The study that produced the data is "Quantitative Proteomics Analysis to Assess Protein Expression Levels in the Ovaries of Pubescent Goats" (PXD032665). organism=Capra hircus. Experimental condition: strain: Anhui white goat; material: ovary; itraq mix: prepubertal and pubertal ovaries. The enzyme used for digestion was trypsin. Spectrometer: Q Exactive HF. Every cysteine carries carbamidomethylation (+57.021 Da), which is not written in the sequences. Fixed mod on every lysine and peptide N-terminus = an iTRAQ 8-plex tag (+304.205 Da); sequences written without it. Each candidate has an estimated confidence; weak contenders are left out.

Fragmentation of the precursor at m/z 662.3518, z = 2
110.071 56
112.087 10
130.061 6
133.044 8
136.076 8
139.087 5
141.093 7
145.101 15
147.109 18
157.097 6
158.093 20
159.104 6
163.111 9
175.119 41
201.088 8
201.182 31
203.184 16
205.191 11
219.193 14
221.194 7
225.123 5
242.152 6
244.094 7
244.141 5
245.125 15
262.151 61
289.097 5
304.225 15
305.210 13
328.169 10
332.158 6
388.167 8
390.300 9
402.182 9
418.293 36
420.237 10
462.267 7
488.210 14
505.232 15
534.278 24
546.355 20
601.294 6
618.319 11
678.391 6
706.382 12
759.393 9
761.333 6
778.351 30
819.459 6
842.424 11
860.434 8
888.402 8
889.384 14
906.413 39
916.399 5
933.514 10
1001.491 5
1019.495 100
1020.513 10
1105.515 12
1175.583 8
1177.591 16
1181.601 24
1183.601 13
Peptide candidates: {"LQCLNESR": 0.99}
Formula: C47[13C]7H94N17[15N]O18S | Calculated monoisotopic mass: 1322.6919 Da | Error: -2.2 ppm | Matched intensity: 44% | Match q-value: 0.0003 | Protein match: PITH domain-containing protein 1 (PITHD1, A0A8C2Y425) | Location: 40-47
Fragment ions: 112.087 [Imm-R-NH3], 133.044 [Imm-C(cam)], 158.093 [y1-NH3], 175.119 [y1], 244.141 [y2-H2O], 245.125 [y2-NH3], 262.151 [y2], 305.210 [cleaved tag], 388.167 [CLN internal], 390.300 [a1], 402.182 [QCL internal], 418.293 [b1], 488.210 [y4-NH3], 505.232 [y4], 546.355 [b2], 601.294 [y5-NH3], 618.319 [y5], 678.391 [a3], 706.382 [b3], 761.333 [y6-NH3], 778.351 [y6], 819.459 [b4], 888.402 [y7-H2O], 889.384 [y7-NH3], 906.413 [y7], 933.514 [b5]